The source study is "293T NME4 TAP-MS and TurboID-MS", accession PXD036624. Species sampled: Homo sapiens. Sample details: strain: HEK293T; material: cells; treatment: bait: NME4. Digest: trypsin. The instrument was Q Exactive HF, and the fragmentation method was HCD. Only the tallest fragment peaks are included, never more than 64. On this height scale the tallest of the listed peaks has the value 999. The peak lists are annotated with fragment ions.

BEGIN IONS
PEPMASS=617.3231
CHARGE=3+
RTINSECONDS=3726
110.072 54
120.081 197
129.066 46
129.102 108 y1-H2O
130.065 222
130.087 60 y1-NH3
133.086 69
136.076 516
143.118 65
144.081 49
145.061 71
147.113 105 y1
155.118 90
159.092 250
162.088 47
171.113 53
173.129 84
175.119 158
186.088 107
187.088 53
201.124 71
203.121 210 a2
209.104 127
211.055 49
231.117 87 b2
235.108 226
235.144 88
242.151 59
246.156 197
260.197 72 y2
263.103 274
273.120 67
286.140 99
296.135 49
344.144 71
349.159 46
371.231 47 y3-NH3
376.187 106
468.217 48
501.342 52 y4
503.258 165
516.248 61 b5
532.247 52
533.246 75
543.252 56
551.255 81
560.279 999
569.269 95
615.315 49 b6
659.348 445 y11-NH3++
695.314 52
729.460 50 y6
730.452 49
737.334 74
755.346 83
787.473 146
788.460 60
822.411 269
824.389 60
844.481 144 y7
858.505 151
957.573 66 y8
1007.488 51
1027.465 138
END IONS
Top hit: MVVDAVMM[+15.9949]LDDLLQLK [60%] or MVVDAVM[+15.9949]MLDDLLQLK [40%]
The site of the modification is ambiguous.
Species: Homo sapiens | Neutral mass: 1848.947 Da